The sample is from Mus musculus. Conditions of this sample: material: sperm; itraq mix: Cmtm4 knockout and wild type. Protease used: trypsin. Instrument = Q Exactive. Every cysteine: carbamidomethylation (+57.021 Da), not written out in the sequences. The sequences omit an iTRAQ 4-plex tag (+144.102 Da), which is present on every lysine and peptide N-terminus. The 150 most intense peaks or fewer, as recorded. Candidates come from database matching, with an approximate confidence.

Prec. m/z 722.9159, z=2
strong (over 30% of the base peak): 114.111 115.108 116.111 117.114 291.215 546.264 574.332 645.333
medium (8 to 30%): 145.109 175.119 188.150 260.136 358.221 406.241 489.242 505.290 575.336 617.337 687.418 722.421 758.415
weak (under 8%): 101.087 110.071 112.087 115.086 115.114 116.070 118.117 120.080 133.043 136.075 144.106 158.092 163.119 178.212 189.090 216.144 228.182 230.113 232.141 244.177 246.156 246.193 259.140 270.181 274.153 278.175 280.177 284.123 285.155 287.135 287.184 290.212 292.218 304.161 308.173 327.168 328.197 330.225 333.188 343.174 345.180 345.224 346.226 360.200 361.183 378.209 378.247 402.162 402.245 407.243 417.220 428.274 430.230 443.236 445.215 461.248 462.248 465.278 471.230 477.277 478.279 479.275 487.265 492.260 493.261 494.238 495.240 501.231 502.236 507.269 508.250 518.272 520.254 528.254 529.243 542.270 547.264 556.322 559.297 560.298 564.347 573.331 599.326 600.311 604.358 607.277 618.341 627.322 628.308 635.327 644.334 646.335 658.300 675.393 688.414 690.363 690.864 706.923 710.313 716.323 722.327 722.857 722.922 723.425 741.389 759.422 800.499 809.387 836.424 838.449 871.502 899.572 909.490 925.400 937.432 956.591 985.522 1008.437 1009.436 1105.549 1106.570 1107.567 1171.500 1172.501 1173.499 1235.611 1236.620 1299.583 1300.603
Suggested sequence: DTQGVLIPADK
How sure: almost certain
Elemental formula: C58[13C]6H109N15[15N]2O20 | Calculated monoisotopic mass: 1443.8177 Da | Precursor error: -0.3 ppm | Backbone bonds with an ion: 10 of 10 | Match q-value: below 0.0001
Fragment matches:
mz,ion
291.215,y1
406.241,y2
477.277,y3
574.332,y4
687.418,y5
800.499,y6
899.572,y7
956.591,y8
260.136,b1
361.183,b2
489.242,b3
546.264,b4
645.333,b5
758.415,b6
871.502,b7
556.322,y4-H2O
343.174,b2-H2O
471.230,b3-H2O
528.254,b4-H2O
529.243,b4-NH3
627.322,b5-H2O
628.308,b5-NH3
741.389,b6-NH3
232.141,a1
333.188,a2
461.248,a3
518.272,a4
617.337,a5
230.113,TQ internal
270.181,GVL internal
284.123,PAD internal
285.155,QGV internal
287.135,TQG internal
145.109,whole tag
114.111,reporter
115.108,reporter
115.114,reporter
116.111,reporter
117.114,reporter
118.117,reporter 13C
292.218,y1 13C
407.243,y2 13C
462.248,a3 13C
478.279,y3 13C
547.264,b4 13C
575.336,y4 13C
618.341,a5 13C
646.335,b5 13C
759.422,b6 13C